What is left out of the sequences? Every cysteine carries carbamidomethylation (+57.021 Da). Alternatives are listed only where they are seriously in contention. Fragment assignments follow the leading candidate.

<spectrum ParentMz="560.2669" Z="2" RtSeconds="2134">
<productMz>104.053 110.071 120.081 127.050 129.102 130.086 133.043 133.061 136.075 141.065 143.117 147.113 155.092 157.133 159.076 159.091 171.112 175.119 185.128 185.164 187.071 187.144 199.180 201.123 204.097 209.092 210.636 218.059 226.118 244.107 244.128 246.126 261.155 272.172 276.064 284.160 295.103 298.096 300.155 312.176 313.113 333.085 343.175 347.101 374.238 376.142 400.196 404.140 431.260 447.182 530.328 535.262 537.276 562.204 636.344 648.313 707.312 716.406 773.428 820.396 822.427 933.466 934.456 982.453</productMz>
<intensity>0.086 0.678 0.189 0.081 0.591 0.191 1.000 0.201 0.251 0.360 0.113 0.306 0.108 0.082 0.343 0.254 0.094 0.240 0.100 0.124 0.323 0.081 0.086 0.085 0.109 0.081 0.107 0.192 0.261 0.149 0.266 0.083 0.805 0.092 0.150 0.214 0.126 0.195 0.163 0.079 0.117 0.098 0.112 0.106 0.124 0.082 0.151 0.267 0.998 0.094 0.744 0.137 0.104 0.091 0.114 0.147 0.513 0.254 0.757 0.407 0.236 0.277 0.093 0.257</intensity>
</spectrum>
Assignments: 147.113 -> y1 +K, 261.155 -> y2 +N, 374.238 -> y3 +I, 431.260 -> y4 +G, 530.328 -> y5 +V, 716.406 -> y6 +W, 773.428 -> y7 +G, 933.466 -> y8 +C, 187.071 -> b2 +AD, 347.101 -> b3 +C, 129.102 -> y1-H2O, 130.086 -> y1-NH3, 244.128 -> y2-NH3, 159.076 -> a2, 333.085 -> int. DCG, 343.175 -> int. GWV, 400.196 -> int. GWVG, 404.140 -> int. CGW, 133.043 -> immonium C(cam), 159.091 -> immonium W
What it could be:
1. ADCGWVGINK, probability 99%
Monoisotopic mass: 1118.5179 Da | Share of listed intensity explained: 52% | Bonds covered: 8 of 9 | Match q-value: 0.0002 | From protein: Integumentary mucin C.1-like (LOC116298803, A0A6P8IC48) | Protein positions: 145-154 | Neutral mass: 1118.519 Da

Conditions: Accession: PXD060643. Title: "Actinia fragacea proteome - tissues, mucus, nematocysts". Organism(s): Actinia fragacea. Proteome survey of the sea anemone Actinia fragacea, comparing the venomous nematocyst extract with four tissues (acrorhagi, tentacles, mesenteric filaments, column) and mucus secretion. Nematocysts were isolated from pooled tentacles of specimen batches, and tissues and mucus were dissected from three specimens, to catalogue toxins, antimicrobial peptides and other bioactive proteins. Sample details: material: nematocysts; extract: SDT buffer protein extract, trypsin digest. Proteins were proteolysed with trypsin. Data acquired on Q Exactive HF.